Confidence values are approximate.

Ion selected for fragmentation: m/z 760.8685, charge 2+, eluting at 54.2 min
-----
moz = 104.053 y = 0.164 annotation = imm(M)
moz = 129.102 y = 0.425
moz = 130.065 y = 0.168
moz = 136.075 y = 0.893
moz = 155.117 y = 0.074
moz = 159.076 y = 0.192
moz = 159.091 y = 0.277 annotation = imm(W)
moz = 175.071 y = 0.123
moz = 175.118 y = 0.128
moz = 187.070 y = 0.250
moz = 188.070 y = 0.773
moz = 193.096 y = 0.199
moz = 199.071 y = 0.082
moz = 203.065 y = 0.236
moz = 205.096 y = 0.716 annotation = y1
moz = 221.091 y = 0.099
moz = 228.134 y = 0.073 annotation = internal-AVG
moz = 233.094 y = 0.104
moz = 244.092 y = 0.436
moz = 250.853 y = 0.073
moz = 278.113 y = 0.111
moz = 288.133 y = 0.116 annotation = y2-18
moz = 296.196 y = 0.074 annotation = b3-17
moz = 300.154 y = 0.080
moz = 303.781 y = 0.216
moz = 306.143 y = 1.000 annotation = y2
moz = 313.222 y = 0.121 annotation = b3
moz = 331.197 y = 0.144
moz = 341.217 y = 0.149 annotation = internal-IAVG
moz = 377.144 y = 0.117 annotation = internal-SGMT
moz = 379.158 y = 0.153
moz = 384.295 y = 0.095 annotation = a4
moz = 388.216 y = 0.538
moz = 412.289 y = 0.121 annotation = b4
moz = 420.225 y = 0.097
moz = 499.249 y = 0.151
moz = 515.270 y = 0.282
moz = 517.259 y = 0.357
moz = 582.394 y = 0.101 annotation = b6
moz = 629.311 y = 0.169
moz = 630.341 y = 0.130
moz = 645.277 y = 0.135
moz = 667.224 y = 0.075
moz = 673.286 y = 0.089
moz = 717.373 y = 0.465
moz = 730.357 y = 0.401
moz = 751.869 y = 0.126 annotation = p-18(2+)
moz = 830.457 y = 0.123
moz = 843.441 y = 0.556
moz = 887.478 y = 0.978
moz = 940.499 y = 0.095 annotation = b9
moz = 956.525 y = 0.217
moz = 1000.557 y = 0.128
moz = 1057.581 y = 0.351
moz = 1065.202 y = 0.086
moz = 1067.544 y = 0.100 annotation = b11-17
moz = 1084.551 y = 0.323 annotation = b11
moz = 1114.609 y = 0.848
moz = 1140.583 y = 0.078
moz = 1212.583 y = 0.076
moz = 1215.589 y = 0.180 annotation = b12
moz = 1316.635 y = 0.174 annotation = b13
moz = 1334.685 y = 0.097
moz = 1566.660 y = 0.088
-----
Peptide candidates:
#1 KIAVGIDNESGMTW [99%]
Elemental formula: C66H105N17O22S
Calculated monoisotopic mass: 1519.7341 Da
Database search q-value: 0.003
From protein: Cytolysin tenebrosin-B (P30834)
Order not fixed by the main ion series: K1-A3, G5-I6, D7-E9, S10-G11

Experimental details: Derived from Actinia fragacea. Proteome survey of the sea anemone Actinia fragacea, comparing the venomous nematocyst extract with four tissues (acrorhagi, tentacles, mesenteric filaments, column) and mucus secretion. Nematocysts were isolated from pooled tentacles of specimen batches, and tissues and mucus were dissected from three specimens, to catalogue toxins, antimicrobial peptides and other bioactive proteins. The proteins underwent trypsin digestion. The instrument in this experiment was Q Exactive HF; ions were fragmented by HCD.